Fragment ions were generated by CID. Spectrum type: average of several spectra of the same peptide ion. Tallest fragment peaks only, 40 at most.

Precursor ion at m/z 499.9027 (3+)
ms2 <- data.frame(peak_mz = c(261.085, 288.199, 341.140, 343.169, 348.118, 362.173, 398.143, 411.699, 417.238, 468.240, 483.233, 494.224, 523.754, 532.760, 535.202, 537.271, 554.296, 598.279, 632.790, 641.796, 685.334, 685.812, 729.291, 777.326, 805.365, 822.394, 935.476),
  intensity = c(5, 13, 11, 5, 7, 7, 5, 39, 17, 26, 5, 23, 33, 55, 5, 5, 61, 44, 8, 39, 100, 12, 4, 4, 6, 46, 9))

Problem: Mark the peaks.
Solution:
ion	m/z
y2	288.199
y3	417.238
y4	554.296
y5	685.334
y5^2	343.169
y6	822.394
y6^2	411.699
y7	935.476
y7^2	468.240
y8^2	532.760
y9^2	598.279
y10^2	641.796
y4-17	537.271
y6-17	805.365
y8-18^2	523.754
y10-18^2	632.790
p-17^3	494.224
internal ME	261.085
internal SME	348.118
internal MHE	398.143
internal HMHE	535.202

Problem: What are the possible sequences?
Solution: QSSMEIHMHELR
Conf.: 0.99

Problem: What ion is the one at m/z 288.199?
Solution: m/z 288.199: y2, the last 2 residues (LR), charge 1+.

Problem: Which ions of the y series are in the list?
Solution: y2, y3, y4, y5, y6, y7, y8, y9 and y10.